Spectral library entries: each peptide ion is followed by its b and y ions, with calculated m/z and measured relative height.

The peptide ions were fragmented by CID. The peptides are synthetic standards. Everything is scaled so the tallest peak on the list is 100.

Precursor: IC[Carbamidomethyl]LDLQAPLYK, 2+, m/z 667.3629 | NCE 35
274.1220(34.8) = b2
296.1787(5.2) = y5 2+
310.1761(16.4) = y2
360.2080(6.4) = y6 2+
387.2061(21.6) = b3
423.2602(5.6) = y3
474.2635(5.1) = y8 2+
502.2330(38.5) = b4
520.3130(91.7) = y4
591.3501(70.4) = y5
610.8208(40.7) = y10 2+
615.3171(29.6) = b5
719.4086(44.4) = y6
743.3756(36.4) = b6
814.4128(62.6) = b7
832.4927(68.6) = y7
911.4655(5.7) = b8
947.5197(83.0) = y8
1024.5496(13.9) = b9
1060.6038(100.0) = y9
1187.6129(45.3) = b10
1220.6344(4.3) = y10

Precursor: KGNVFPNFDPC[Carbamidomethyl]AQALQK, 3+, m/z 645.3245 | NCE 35
186.1237(0.2) = b2
200.1212(0.2) = b4 2+
230.1499(0.5) = y4 2+
275.1714(2.1) = y2
294.1792(0.3) = y5 2+
300.1666(0.5) = b3
322.1818(0.5) = b6 2+
329.6978(1.0) = y6 2+
379.2032(0.2) = b7 2+
388.2554(2.5) = y3
399.2350(10.7) = b4
409.7131(0.7) = y7 2+
452.7374(2.9) = b8 2+
458.2395(100.0) = y8 2+
459.2926(18.3) = y4
510.2509(21.1) = b9 2+
515.7529(10.2) = y9 2+
546.3035(15.2) = b5
558.7773(5.8) = b10 2+
587.3511(6.4) = y5
589.2872(2.6) = y10 2+
658.3882(6.5) = y6
674.3112(6.4) = b12 2+
694.8350(6.7) = y12 2+
738.3405(7.4) = b13 2+
757.3992(7.0) = b7
768.3692(5.0) = y13 2+
773.8590(4.3) = b14 2+
817.9034(1.7) = y14 2+
818.4189(3.8) = y7
830.4011(9.1) = b15 2+
894.4303(17.2) = b16 2+
903.4356(1.9) = y16 2+
904.4676(4.8) = b8
915.4717(32.6) = y8
1019.4945(31.3) = b9
1030.4987(3.0) = y9
1116.5472(0.1) = b10
1177.5670(0.2) = y10
1276.5779(0.2) = b11
1347.6150(0.3) = b12

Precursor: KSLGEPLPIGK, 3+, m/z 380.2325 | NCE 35
147.1128(0.7) = y1
159.1128(0.3) = y3 2+
204.1343(1.7) = y2
207.6392(50.0) = y4 2+
216.1343(1.3) = b2
258.1448(21.0) = b5 2+
264.1812(0.6) = y5 2+
306.6712(13.1) = b6 2+
312.7076(71.6) = y6 2+
317.2183(3.1) = y3
329.2183(4.0) = b3
363.2133(91.0) = b7 2+
386.2398(5.0) = b4
405.7396(0.5) = y8 2+
411.7396(2.6) = b8 2+
414.2711(100.0) = y4
462.2816(0.6) = y9 2+
468.2816(1.3) = b9 2+
505.7977(1.5) = y10 2+
515.2824(32.6) = b5
527.3552(3.5) = y5
612.3351(14.6) = b6
624.4079(17.4) = y6
725.4192(21.6) = b7
810.4720(0.1) = y8

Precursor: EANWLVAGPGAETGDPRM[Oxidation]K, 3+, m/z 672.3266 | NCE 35
201.0870(0.2) = b2
225.6283(0.1) = y3 2+
274.1547(1.9) = y4 2+
315.1299(3.3) = b3
331.6682(0.2) = y5 2+
450.2493(0.4) = y3
475.2240(0.8) = y8 2+
501.2092(6.3) = b4
510.7426(0.6) = y9 2+
539.2533(0.5) = y10 2+
547.3021(9.6) = y4
614.2933(12.5) = b5
616.2904(81.6) = y12 2+
651.8090(85.8) = y13 2+
662.3290(0.8) = y5
701.3432(83.6) = y14 2+
713.3617(8.6) = b6
719.3505(0.4) = y6
757.8852(100.0) = y15 2+
784.3988(10.8) = b7
841.4203(2.9) = b8
850.9249(20.1) = y16 2+
861.4157(0.2) = b17 2+
907.9464(13.4) = y17 2+
934.9334(0.1) = b18 2+
938.4730(0.1) = b9
943.4649(0.4) = y18 2+
995.4945(0.1) = b10
1195.5742(0.1) = b12
1468.6703(0.3) = b15

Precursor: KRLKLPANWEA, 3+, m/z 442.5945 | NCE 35
143.1053(0.1) = b2 2+
199.6473(0.1) = b3 2+
219.0975(0.9) = y2
263.6948(0.3) = b4 2+
285.2033(0.1) = b2
320.2368(1.4) = b5 2+
368.7632(0.9) = b6 2+
398.2874(9.6) = b3
405.1768(1.9) = y3
461.3033(5.7) = b8 2+
519.2198(0.3) = y4
521.2900(0.3) = y9 2+
554.3429(41.5) = b9 2+
590.2569(3.4) = y5
599.3406(0.3) = y10 2+
618.8642(100.0) = b10 2+
639.4664(0.4) = b5
687.3097(0.3) = y6
736.5192(0.2) = b6
800.3937(0.1) = y7
807.5563(0.1) = b7

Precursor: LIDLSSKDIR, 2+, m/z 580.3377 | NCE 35
175.1190(12.1) = y1
227.1754(12.2) = b2
288.2030(79.4) = y2
309.6821(1.0) = y5 2+
342.2024(41.9) = b3
353.1981(7.2) = y6 2+
379.2263(1.3) = b7 2+
403.2299(13.0) = y3
409.7402(42.8) = y7 2+
436.7398(5.0) = b8 2+
455.2864(6.5) = b4
467.2536(100.0) = y8 2+
493.2819(2.0) = b9 2+
523.7957(43.0) = y9 2+
531.3250(16.5) = y4
542.3184(15.3) = b5
618.3569(35.3) = y5
629.3505(3.8) = b6
705.3890(70.8) = y6
757.4454(6.2) = b7
818.4730(24.9) = y7
872.4724(95.0) = b8
933.5000(68.2) = y8
985.5565(15.6) = b9
1046.5841(2.5) = y9

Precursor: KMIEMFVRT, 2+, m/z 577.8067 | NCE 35
260.1427(6.1) = b2
276.1666(9.6) = y2
317.1586(1.0) = b5 2+
327.1756(2.5) = y5 2+
373.2268(8.1) = b3
375.2350(15.8) = y3
440.2270(2.7) = b7 2+
448.2390(2.8) = y7 2+
502.2694(12.3) = b4
518.2775(48.9) = b8 2+
522.3035(28.1) = y4
633.3099(8.0) = b5
653.3439(55.0) = y5
780.3783(11.0) = b6
782.3865(60.6) = y6
879.4467(7.6) = b7
895.4706(100.0) = y7
1026.5111(95.5) = y8
1035.5479(3.2) = b8

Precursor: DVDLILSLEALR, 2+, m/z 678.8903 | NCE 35
215.1026(2.5) = b2
288.2030(16.2) = y2
330.1296(13.6) = b3
359.2401(29.7) = y3
401.2451(1.3) = y7 2+
443.2137(27.5) = b4
488.2827(53.9) = y4
514.3292(4.1) = y9 2+
556.2977(56.5) = b5
571.8426(4.0) = y10 2+
601.3668(33.3) = y5
621.3768(4.4) = y11 2+
669.3818(100.0) = b6
688.3988(67.2) = y6
756.4138(25.2) = b7
801.4828(87.5) = y7
869.4979(17.2) = b8
914.5670(34.7) = y8
998.5405(26.2) = b9
1027.6510(5.4) = y9
1069.5775(19.3) = b10
1142.6780(7.8) = y10
1182.6616(39.7) = b11

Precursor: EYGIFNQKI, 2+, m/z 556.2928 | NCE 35
260.1969(5.5) = y2
293.1132(4.3) = b2
325.1870(2.2) = y5 2+
350.1347(2.8) = b3
381.7291(1.2) = y6 2+
388.2554(5.1) = y3
410.2398(5.2) = y7 2+
463.2187(5.4) = b4
490.7455(21.9) = b8 2+
491.7715(3.8) = y8 2+
502.2984(36.5) = y4
610.2871(4.7) = b5
649.3668(100.0) = y5
724.3301(1.6) = b6
762.4509(3.1) = y6
819.4723(17.0) = y7
852.3887(3.5) = b7
980.4836(3.4) = b8
982.5356(0.3) = y8

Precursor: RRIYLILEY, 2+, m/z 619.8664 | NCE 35
182.0812(1.7) = y1
295.1821(2.8) = b4 2+
311.1237(0.9) = y2
313.2095(1.5) = b2
351.7241(6.6) = b5 2+
408.2661(16.0) = b6 2+
424.2078(0.8) = y3
426.2935(1.1) = b3
464.8082(27.4) = b7 2+
529.3295(100.0) = b8 2+
537.2919(0.7) = y4
589.3569(2.8) = b4
650.3760(0.4) = y5
702.4410(3.0) = b5
813.4393(0.5) = y6
815.5250(4.6) = b6
926.5234(0.5) = y7
928.6091(3.5) = b7
1057.6517(1.7) = b8
1082.6245(0.9) = y8

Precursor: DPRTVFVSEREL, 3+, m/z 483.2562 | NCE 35
185.0977(0.6) = b3 2+
209.1264(0.2) = y3 2+
213.0870(0.5) = b2
261.1445(1.3) = y2
273.6477(0.2) = y4 2+
285.1557(3.4) = b5 2+
317.1638(28.8) = y5 2+
358.6899(28.1) = b6 2+
366.6980(34.7) = y6 2+
369.1881(2.4) = b3
408.2242(91.2) = b7 2+
417.2456(22.5) = y3
440.2322(23.3) = y7 2+
451.7402(24.1) = b8 2+
470.2358(3.8) = b4
489.7664(0.3) = y8 2+
516.2615(6.3) = b9 2+
540.2902(0.9) = y9 2+
546.2882(26.4) = y4
569.3042(19.9) = b5
594.3120(7.9) = b10 2+
618.3408(2.2) = y10 2+
633.3203(100.0) = y5
658.8333(39.3) = b11 2+
716.3726(39.0) = b6
732.3887(15.0) = y6
815.4410(15.5) = b7
879.4570(4.3) = y7
902.4730(0.5) = b8

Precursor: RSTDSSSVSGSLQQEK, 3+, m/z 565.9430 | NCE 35
173.0977(4.6) = b3 2+
202.6106(1.8) = y3 2+
230.6112(3.7) = b4 2+
244.1404(6.9) = b2
274.1272(17.4) = b5 2+
276.1554(30.1) = y2
323.1819(11.7) = y5 2+
345.1881(4.7) = b3
361.1592(12.1) = b7 2+
366.6980(6.5) = y6 2+
395.2087(25.5) = y7 2+
404.2140(42.5) = y3
410.6934(47.3) = b8 2+
438.7247(76.6) = y8 2+
454.2094(100.0) = b9 2+
460.2150(10.1) = b4
482.7202(50.3) = b10 2+
488.2589(32.2) = y9 2+
526.2361(51.7) = b11 2+
531.7749(19.9) = y10 2+
532.2725(89.2) = y4
575.2910(5.7) = y11 2+
582.7782(20.1) = b12 2+
618.8069(10.8) = y12 2+
634.2791(17.7) = b6
645.3566(32.1) = y5
646.8075(47.1) = b13 2+
676.3204(2.5) = y13 2+
710.8368(19.5) = b14 2+
721.3111(40.1) = b7
732.3887(43.2) = y6
770.3603(12.7) = y15 2+
775.3581(82.8) = b15 2+
789.4101(87.2) = y7
820.3795(59.9) = b8
876.4421(95.8) = y8
907.4116(15.7) = b9
964.4330(3.6) = b10
975.5106(7.1) = y9
1051.4651(4.2) = b11
1164.5491(0.6) = b12

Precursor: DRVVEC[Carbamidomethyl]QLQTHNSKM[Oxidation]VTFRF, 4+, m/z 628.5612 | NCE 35
235.1315(1.1) = y3 2+
272.1353(6.6) = b2
285.6554(1.8) = y4 2+
300.1610(3.9) = b5 2+
322.1874(3.9) = y2
335.1896(1.3) = y5 2+
371.2037(6.8) = b3
380.1763(10.7) = b6 2+
382.5306(0.9) = y9 3+
408.7073(16.6) = y6 2+
428.2169(2.5) = y10 3+
444.2056(11.2) = b7 2+
456.2226(1.1) = b11 3+
461.8994(6.6) = y11 3+
469.2558(16.1) = y3
470.2722(33.3) = b4
472.7548(3.9) = y7 2+
494.2369(0.5) = b12 3+
500.7477(20.3) = b8 2+
504.5856(3.6) = y12 3+
516.2708(5.9) = y8 2+
523.2476(2.6) = b13 3+
542.2803(18.2) = y13 3+
564.7770(5.8) = b9 2+
570.3035(50.7) = y4
573.2922(17.7) = y9 2+
584.9665(5.7) = y14 3+
599.3148(40.9) = b5
614.9577(17.1) = b15 3+
615.3008(17.1) = b10 2+
641.8217(28.2) = y10 2+
647.9805(8.0) = b16 3+
669.3719(50.2) = y5
681.3243(7.8) = y16 3+
681.6631(7.8) = b17 3+
683.8303(10.2) = b11 2+
692.3455(71.6) = y11 2+
730.6859(3.6) = b18 3+
740.8517(16.5) = b12 2+
756.3748(83.1) = y12 2+
759.3454(17.1) = b6
782.7195(8.0) = b19 3+
784.3677(23.9) = b13 2+
812.9169(65.9) = y13 2+
816.4073(28.1) = y6
848.4152(100.0) = b14 2+
876.9462(7.6) = y14 2+
887.4040(47.6) = b7
921.9329(0.4) = b15 2+
944.5023(0.7) = y7
956.9615(3.0) = y15 2+
971.4671(0.6) = b16 2+
1000.4880(10.4) = b8
1021.4828(1.0) = y16 2+
1021.9910(1.0) = b17 2+
1031.5343(3.1) = y8
1095.5251(0.2) = b18 2+
1128.5466(4.7) = b9
1145.5771(2.5) = y9
1229.5942(3.3) = b10
1282.6361(0.3) = y10
1366.6532(0.9) = b11
1383.6838(0.4) = y11

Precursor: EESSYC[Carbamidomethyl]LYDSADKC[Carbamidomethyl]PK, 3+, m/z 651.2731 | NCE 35
244.1656(3.2) = y2
259.0925(3.2) = b2
266.6492(0.9) = y4 2+
324.1627(0.5) = y5 2+
346.1245(1.4) = b3
403.1973(2.6) = y7 2+
404.1962(2.1) = y3
433.1565(1.5) = b4
460.7108(7.2) = y8 2+
532.2912(6.2) = y4
542.2424(26.1) = y9 2+
596.2198(1.2) = b5
598.7844(23.2) = y10 2+
678.7997(100.0) = y11 2+
718.3552(0.8) = y6
756.2505(1.9) = b6
760.3314(82.2) = y12 2+
803.8474(30.4) = y13 2+
847.3635(43.3) = y14 2+
854.8269(4.7) = b14 2+
869.3345(7.2) = b7
903.3533(1.2) = b15 2+
920.4142(0.3) = y8
1083.4775(0.6) = y9
1147.4248(0.4) = b9
1420.5209(0.2) = b12